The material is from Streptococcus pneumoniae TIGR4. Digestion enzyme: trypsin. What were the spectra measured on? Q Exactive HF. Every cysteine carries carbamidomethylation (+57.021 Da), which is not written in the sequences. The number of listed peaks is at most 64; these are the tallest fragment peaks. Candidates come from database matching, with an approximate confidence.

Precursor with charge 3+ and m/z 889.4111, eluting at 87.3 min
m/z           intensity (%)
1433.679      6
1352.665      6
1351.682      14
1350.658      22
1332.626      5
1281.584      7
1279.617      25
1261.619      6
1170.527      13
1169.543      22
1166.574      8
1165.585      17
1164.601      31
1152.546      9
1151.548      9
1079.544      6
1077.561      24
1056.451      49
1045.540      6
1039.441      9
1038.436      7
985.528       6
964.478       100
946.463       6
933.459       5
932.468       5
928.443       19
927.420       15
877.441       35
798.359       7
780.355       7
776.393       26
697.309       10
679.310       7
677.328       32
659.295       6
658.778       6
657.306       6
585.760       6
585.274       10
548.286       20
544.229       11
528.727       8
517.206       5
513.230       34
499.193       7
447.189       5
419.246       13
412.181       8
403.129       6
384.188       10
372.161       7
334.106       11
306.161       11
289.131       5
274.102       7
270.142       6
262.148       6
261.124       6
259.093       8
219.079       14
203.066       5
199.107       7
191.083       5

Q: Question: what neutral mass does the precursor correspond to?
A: It comes to 2665.211 Da, via (m/z − 1.00728) × 3.

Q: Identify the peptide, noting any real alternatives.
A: TPANEPSTEELM[Oxidation]ADSLSTVEEIMR
Estimated confidence: 0.98

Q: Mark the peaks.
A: 964.478: y8 | 1056.451: b10 | 877.441: y7 | 513.230: b5 | 677.328: y5 | 1164.601: y10 | 776.393: y6 | 1279.617: y11 | 1077.561: y9 | 1169.543: b11 | 1350.658: y12 | 548.286: y4 | 927.420: b9 | 219.079: int. M[Oxidation]A | 419.246: y3 | 306.161: y2 | 334.106: int. M[Oxidation]AD | 384.188: b4 | 697.309: b7 | 1039.441: b10-NH3 | 412.181: int. PANE | 259.093: int. EE | 780.355: b8-H2O | 1038.436: b10-H2O | 274.102: int. ADS | 199.107: b2 | 798.359: b8 | 679.310: b7-H2O | 270.142: b3 | 657.306: int. PSTEEL | 261.124: int. LM[Oxidation] | 1261.619: y11-H2O | 946.463: y8-H2O | 289.131: y2-NH3 | 191.083: int. M[Oxidation]A-CO | 1332.626: y12-H2O | 447.189: int. LM[Oxidation]AD | 203.066: int. DS

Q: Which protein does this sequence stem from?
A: Endolytic murein transglycosylase (mltG, A0A0H2UQS8), residues 40 to 63.

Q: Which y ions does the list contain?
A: y2, y3, y4, y5, y6, y7, y8, y9, y10, y11 and y12.

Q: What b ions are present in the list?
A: b2, b3, b4, b5, b7, b8, b9, b10 and b11.

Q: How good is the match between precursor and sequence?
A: The error is +0.6 ppm relative to the theoretical m/z of 889.4106.